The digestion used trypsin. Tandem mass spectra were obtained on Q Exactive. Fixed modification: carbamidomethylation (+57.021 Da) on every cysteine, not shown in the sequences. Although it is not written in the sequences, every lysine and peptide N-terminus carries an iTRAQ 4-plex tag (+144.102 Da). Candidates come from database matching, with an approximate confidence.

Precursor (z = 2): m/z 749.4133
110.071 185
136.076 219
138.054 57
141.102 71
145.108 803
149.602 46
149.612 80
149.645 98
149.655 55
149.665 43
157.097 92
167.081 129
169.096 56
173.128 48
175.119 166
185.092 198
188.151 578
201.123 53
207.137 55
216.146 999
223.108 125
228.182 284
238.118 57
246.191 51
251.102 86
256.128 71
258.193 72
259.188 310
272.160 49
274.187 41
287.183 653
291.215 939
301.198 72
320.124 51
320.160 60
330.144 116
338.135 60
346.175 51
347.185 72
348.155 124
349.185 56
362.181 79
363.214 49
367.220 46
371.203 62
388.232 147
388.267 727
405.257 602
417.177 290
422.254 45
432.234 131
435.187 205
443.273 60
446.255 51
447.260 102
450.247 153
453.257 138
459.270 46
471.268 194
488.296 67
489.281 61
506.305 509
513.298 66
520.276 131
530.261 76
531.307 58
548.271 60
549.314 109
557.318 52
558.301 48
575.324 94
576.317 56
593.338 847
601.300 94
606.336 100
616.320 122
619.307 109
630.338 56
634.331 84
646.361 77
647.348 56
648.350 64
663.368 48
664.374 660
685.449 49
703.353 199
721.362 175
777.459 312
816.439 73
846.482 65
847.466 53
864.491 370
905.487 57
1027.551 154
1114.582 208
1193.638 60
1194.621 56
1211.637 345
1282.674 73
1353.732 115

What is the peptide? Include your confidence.
AAPSYSLASTNK
Estimated confidence: firm

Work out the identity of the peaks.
[(136.076, "imm Y"), (141.102, "int AP-CO"), (145.108, "cleaved tag"), (157.097, "int PS-CO"), (167.081, "int PS-H2O"), (169.096, "int AP"), (173.128, "int SL-CO"), (185.092, "int PS"), (188.151, "a1+"), (201.123, "int SL"), (216.146, "b1+"), (223.108, "int SY-CO"), (238.118, "int APS-H2O"), (251.102, "int SY"), (256.128, "int APS"), (259.188, "a2+"), (272.160, "int SLA"), (274.187, "y1-NH3+"), (287.183, "b2+"), (291.215, "y1+"), (320.124, "int SYS-H2O"), (330.144, "int PSY-H2O"), (338.135, "int SYS"), (348.155, "int PSY"), (388.232, "y2-NH3+"), (405.257, "y2+"), (435.187, "int PSYS"), (443.273, "a4+"), (453.257, "b4-H2O+"), (471.268, "b4+"), (488.296, "y3-H2O+"), (489.281, "y3-NH3+"), (506.305, "y3+"), (548.271, "int PSYSL"), (575.324, "y4-H2O+"), (593.338, "y4+"), (606.336, "a5+"), (616.320, "b5-H2O+"), (619.307, "int PSYSLA"), (634.331, "b5+"), (646.361, "y5-H2O+"), (647.348, "y5-NH3+"), (664.374, "y5+"), (703.353, "b6-H2O+"), (721.362, "b6+"), (777.459, "y6+"), (816.439, "b7-H2O+"), (846.482, "y7-H2O+"), (847.466, "y7-NH3+"), (864.491, "y7+"), (905.487, "b8+"), (1027.551, "y8+"), (1114.582, "y9+"), (1193.638, "y10-H2O+"), (1194.621, "y10-NH3+"), (1211.637, "y10+"), (1282.674, "y11+")]

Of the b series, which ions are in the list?
b1, b2, b4, b5, b6 and b8.

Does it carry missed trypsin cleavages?
The peptide contains none.

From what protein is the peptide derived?
Protein CIMAP1C (CIMAP1C, Q810P2), residues 177 to 188.

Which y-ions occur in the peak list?
y1, y2, y3, y4, y5, y6, y7, y8, y9, y10 and y11.